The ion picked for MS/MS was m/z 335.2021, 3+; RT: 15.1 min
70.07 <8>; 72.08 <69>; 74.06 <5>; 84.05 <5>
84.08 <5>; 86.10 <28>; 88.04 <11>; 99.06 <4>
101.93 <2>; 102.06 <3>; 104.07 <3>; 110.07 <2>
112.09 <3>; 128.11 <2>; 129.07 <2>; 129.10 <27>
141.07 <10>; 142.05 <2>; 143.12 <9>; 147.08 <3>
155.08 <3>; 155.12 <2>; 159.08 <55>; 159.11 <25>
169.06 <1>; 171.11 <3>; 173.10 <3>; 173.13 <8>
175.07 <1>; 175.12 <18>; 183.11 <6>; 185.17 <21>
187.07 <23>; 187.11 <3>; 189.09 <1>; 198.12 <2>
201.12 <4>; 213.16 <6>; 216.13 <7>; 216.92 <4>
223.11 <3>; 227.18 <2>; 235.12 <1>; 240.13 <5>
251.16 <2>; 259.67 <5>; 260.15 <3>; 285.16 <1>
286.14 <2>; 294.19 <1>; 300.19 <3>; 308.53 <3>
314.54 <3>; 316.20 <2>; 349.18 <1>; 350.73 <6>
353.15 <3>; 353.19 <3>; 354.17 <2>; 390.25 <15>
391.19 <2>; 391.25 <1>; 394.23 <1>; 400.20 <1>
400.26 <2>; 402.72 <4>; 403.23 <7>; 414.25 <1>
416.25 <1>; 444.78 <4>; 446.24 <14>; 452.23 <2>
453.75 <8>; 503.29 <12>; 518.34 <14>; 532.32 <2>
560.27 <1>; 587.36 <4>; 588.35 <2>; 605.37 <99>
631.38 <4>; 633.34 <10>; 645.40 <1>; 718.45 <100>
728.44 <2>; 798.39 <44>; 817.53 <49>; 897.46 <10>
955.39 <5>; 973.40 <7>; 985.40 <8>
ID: DAVLSKSKR (0.99)
Modified residues: none | Chemical formula: C42H78N14O14 | Calculated mass: 1002.5822 Da | Precursor error: +2.3 ppm | Intensity explained: 66% | Bonds covered: 7 of 8 | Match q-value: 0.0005 | From protein: Cell cycle checkpoint protein RAD17 (RAD17, O75943)
Peak identities:
V immonium 72.08
K-NH3 immonium 84.08
L/I immonium 86.10
a1 88.04
R-NH3 immonium 112.09
AV-CO internal 143.12
a2 159.08
b2-H2O 169.06
AV internal 171.11
LS-CO internal 173.13
y1 175.12
LS-H2O internal 183.11
VL-CO internal 185.17
b2 187.07
SK-H2O internal 198.12
LS internal 201.12
VL internal 213.16
SK internal 216.13
y4-NH3^2 251.16
y4^2 259.67
b3 286.14
y5-H2O^2 294.19
VLS internal 300.19
y6-H2O^2 350.73
y3 390.25
y7-H2O^2 400.26
y8^2 444.78
y4 518.34
y5-H2O 587.36
y5-NH3 588.35
y5 605.37
y6 718.45
y7 817.53

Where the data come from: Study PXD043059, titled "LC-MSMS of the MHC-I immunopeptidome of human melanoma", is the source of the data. The origin of the sample is Homo sapiens. Conditions of this sample: extract: MHC class I immunoprecipitated peptides. Was there a digestion step? No, the peptides were measured without protease treatment. The data come from orbitrap.